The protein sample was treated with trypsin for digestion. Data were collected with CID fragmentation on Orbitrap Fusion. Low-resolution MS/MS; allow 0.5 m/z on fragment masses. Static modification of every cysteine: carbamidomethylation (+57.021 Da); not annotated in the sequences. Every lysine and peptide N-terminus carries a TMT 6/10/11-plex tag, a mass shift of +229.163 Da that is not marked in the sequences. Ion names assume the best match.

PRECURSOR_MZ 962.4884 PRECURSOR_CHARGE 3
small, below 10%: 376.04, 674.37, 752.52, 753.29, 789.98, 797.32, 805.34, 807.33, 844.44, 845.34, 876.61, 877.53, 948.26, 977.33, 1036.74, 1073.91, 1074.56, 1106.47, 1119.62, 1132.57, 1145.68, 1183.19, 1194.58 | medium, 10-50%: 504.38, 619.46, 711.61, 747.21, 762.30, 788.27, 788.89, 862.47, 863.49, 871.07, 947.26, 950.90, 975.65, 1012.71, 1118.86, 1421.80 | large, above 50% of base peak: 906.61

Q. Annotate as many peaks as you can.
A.
504.38,y2
619.46,y3
674.37,b4
711.61,b11(2+)
747.21,y4
762.30,b12(2+)
788.27,b13-H2O(2+)
797.32,b13(2+)
805.34,b5
844.44,y5-H2O
862.47,y5
863.49,y5 iso1
871.07,b14(2+)
876.61,b6
906.61,b15(2+)
947.26,b16-H2O(2+)
975.65,y6
1012.71,b17(2+)
1074.56,y7
1145.68,y8
1421.80,b11

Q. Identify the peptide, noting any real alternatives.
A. DDTIMATESEVTAFAVLDQDQK
Probability: 0.99

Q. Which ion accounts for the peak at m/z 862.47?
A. The ion at m/z 862.47 is y5, corresponding to the last 5 residues (DQDQK), charge 1+.

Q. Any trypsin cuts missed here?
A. None were missed.

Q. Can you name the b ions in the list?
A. b4, b5, b6, b11, b12, b13, b14, b15 and b17.

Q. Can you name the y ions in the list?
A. y2, y3, y4, y5, y6, y7 and y8.